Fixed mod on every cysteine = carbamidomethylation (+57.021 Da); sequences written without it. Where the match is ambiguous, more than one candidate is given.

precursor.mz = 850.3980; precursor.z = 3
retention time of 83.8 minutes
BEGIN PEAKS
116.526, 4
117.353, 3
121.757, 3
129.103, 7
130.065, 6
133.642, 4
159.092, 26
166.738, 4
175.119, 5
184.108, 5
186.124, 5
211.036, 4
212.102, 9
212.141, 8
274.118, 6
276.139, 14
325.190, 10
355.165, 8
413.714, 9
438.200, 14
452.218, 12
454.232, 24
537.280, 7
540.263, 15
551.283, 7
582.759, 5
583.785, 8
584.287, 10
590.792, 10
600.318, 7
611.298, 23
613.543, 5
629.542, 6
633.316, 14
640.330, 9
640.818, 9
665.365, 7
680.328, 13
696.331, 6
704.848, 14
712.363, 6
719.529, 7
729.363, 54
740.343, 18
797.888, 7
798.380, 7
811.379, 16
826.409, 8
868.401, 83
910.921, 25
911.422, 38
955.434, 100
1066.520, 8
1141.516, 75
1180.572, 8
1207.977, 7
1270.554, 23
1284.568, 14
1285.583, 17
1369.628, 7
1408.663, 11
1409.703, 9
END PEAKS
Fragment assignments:
- 175.12: y1 +R
- 540.26: y4 +SMF
- 611.30: y5 +A
- 740.34: y6 +E
- 811.38: y7 +A
- 868.40: y8 +G
- 955.43: y9 +S
- 1141.52: y10 +W
- 1270.55: y11 +E
- 1369.63: y12 +V
- 910.92: y16++
- 276.14: b2 +M[+15.9949]K
- 600.32: b5 +PNI
- 729.36: b6 +E
- 826.41: b7 +P
- 413.71: b7++
- 1066.52: b9 +PE[+14.0157]
- 1180.57: b10 +N
- 590.79: b10++
- 640.33: b11++ +V
- 1408.66: b12 +E
- 704.85: b12++
- 797.89: b13++ +W
- 212.14: b2-CH4SO
- 665.37: b6-CH4SO
- 696.33: b12-NH3++
- 184.11: PN-CO internal
- 212.10: PN internal
- 274.12: WS internal
- 325.19: PNI internal
- 355.17: PE[+14.0157]N internal
- 452.22: PPE[+14.0157]N internal
- 454.23: PNIE internal
- 551.28: PNIEP internal
- 680.33: PPE[+14.0157]NVE internal
- 159.09: W immonium
- 911.42: y16++ M+1
Top candidate: M[+15.9949]KPNIEPPE[+14.0157]NVEWSGAEASMFR - probable, 85%
Mods: oxidation on M1 and methylation on E9 | Molecular formula: C111H169N29O36S2 | Precursor error: -0.2 ppm | Matched intensity: 80% | Bond coverage: 15 of 21 | Source protein: Histone-lysine N-methyltransferase EZH2 (EZH2, Q15910) | Location: 420-441 | Residues whose order the peaks leave open: M1-K2, P3-I5, P8-E9, S19-F21

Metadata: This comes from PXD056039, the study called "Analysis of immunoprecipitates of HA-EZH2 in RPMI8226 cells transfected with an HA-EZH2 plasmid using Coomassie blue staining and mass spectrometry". Sample organism: Homo sapiens. The sample: strain: RPMI8226; material: myeloma cell line immunoprecipitate; genotype: transfected with HA-EZH2 plasmid; treatment: anti-HA immunoprecipitation (bait HA-EZH2); extract: anti-HA immunoprecipitate, SDS-PAGE gel band, trypsin digest. Protein cleavage by trypsin. How were the spectra acquired? On LTQ Orbitrap, using HCD.